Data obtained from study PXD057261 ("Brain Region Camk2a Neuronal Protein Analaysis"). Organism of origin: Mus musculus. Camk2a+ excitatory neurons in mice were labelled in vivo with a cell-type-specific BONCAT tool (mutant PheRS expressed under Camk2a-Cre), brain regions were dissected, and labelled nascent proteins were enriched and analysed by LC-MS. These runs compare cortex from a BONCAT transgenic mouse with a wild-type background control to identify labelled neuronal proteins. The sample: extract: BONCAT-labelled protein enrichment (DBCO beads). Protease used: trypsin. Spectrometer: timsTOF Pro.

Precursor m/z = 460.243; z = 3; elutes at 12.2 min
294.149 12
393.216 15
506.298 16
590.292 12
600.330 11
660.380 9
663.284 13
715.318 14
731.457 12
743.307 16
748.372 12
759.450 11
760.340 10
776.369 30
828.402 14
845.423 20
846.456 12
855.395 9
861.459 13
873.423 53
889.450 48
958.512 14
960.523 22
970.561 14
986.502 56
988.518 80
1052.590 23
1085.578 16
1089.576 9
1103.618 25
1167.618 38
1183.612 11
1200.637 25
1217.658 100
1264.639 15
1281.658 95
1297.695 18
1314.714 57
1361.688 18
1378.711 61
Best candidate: PNDNRYLLVM(ox)K
How sure: 0.99
Monoisotopic mass: 1377.7075 Da
Share of listed intensity explained: 56%
Bonds covered: 7 of 10
Protein's organism: Mus musculus
Residues whose order the peaks leave open: N4-Y6, M10-K11
Fragment matches: 294.149 (y2); 393.216 (y3); 506.298 (y4); 1052.590 (y8); 1167.618 (y9); 1281.658 (y10); 760.340 (b6); 873.423 (b7); 986.502 (b8); 1085.578 (b9); 1103.618 (y9-CH4SO); 1217.658 (y10-CH4SO); 1264.639 (y10-NH3); 743.307 (b6-NH3); 855.395 (b7-H2O); 845.423 (a7); 958.512 (a8); 1378.711 (parent)